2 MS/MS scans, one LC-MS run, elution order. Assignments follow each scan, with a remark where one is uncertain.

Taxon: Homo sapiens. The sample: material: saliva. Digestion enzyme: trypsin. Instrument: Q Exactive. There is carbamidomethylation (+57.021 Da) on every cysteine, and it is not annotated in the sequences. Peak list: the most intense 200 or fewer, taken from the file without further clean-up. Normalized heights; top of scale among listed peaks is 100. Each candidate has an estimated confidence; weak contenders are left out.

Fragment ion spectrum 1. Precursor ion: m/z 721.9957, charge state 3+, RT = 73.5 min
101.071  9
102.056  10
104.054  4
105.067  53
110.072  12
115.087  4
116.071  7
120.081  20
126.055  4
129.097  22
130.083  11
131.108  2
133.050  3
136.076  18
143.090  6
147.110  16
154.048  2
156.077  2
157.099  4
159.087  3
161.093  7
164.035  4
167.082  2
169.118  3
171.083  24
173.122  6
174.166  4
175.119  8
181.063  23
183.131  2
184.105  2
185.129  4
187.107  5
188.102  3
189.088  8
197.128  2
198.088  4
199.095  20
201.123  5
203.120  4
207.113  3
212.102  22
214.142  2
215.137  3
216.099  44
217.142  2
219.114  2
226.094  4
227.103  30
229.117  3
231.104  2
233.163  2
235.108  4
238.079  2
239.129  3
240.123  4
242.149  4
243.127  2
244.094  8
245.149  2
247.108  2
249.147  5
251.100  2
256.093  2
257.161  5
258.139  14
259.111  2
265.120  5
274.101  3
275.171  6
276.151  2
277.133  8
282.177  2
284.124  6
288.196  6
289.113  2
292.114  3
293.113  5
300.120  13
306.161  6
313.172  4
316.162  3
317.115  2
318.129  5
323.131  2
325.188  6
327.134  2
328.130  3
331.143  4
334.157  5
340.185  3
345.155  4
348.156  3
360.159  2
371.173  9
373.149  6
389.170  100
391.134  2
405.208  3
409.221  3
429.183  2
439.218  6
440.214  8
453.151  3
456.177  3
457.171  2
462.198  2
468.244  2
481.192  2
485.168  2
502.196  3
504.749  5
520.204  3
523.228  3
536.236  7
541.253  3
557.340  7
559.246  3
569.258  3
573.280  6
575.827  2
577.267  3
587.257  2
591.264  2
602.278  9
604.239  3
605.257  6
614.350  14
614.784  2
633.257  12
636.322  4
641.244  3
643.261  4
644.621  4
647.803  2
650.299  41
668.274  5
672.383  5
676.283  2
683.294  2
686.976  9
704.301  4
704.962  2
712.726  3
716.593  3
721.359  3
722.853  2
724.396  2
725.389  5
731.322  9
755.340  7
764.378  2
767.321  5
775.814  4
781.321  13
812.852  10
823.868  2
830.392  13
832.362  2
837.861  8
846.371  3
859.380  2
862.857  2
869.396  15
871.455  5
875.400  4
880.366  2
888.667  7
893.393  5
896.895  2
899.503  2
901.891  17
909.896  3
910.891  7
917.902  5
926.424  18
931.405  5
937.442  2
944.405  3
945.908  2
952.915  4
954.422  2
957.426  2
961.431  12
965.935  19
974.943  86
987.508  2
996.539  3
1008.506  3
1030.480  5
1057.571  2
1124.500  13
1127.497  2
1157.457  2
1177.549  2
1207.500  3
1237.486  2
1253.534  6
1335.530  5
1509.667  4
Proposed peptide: no confident match

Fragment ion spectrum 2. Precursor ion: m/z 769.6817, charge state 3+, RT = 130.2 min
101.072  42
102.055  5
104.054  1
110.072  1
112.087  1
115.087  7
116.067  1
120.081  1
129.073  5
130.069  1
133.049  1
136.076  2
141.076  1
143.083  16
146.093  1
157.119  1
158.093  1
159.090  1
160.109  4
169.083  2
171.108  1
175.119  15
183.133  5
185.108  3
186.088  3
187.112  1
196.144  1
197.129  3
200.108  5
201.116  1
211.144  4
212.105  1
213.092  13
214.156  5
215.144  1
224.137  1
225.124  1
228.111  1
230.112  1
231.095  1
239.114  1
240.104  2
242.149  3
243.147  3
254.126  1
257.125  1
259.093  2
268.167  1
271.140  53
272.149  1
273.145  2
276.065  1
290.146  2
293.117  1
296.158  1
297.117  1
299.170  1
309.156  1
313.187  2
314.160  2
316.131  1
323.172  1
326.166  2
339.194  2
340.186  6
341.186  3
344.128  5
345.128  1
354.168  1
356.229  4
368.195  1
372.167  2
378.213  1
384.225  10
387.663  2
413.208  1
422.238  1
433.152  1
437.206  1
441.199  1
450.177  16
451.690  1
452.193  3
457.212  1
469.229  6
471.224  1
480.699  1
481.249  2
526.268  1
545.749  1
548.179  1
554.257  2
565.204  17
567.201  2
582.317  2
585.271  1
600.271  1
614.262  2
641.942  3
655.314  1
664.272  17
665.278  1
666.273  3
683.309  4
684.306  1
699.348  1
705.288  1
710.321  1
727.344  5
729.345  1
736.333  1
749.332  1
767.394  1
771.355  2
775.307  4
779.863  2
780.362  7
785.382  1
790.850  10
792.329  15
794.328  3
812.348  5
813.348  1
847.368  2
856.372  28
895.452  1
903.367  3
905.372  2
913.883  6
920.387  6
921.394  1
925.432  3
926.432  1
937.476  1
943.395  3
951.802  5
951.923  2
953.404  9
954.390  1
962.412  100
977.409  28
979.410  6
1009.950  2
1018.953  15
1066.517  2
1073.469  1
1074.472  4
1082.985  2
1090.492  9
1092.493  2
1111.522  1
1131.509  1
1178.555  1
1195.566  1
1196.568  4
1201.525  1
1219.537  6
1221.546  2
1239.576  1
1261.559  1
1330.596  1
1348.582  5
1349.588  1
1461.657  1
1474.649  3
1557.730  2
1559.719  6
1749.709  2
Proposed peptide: not identified